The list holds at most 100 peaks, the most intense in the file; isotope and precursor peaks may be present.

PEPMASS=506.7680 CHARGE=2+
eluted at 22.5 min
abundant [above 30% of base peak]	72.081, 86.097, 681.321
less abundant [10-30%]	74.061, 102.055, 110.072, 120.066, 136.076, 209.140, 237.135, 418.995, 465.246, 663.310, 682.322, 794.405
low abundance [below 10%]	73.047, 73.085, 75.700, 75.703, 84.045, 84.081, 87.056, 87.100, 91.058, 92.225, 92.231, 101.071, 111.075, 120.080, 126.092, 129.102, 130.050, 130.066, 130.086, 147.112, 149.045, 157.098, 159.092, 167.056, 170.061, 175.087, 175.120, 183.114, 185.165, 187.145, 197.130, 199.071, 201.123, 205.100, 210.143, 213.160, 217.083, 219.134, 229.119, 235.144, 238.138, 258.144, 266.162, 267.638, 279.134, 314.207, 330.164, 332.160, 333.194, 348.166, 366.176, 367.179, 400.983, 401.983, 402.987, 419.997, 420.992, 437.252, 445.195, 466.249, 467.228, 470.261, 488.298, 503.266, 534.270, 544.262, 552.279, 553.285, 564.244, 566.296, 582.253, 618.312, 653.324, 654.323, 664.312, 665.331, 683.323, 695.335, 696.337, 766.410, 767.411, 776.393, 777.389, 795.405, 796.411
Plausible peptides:
1. HVEVSELVT, high
Elemental formula: C44H73N11O16; Precursor mass error: -2.2 ppm; Intensity explained: 76%; Protein's organism: Drosophila melanogaster; Stretches of unproven order: H1-V2
Labelled peaks:
  72.081 imm. V
  86.097 imm. L/I
  681.321 b6+
  120.066 y1+
  237.135 b2+
  110.072 imm. H
  794.405 b7+
  663.310 b6-H2O+
  682.322 b6+ iso1
  465.246 b4+
  102.055 y1-H2O+
  209.140 a2+
  74.061 imm. T
  795.405 b7+ iso1
  219.134 y2+
  766.410 a7+
  366.176 b3+
  84.045 imm. E-H2O
  664.312 b6-H2O+ iso1
  348.166 b3-H2O+
  534.270 b5-H2O+
  201.123 y2-H2O+
  552.279 b5+
  87.100 imm. L/I iso1
  653.324 a6+
  73.085 imm. V iso1
  199.071 int. SE-H2O
  767.411 a7+ iso1
  466.249 b4+ iso1
  217.083 int. SE
  437.252 a4+
  185.165 int. LV-CO
  367.179 b3+ iso1
  683.323 b6+ iso2
  796.411 b7+ iso2
  445.195 int. EVSE
  238.138 b2+ iso1
  229.119 int. VE
  654.323 a6+ iso1
  330.164 int. SEL
  314.207 y3-H2O+
  553.285 b5+ iso1
  332.160 b6-H2O++
  210.143 a2+ iso1
  111.075 imm. H iso1
  267.638 b5-H2O++
  213.160 int. LV

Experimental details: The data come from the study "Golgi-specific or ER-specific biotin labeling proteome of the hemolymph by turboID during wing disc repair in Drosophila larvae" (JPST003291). The biological material was derived from Drosophila melanogaster. Sample details: material: larval hemolymph; genotype: fat body Mgat2-V5-TurboID (Golgi-targeted); treatment: wing disc ablation. The proteins underwent trypsin digestion. Note that the data were acquired on Q Exactive with HCD fragmentation.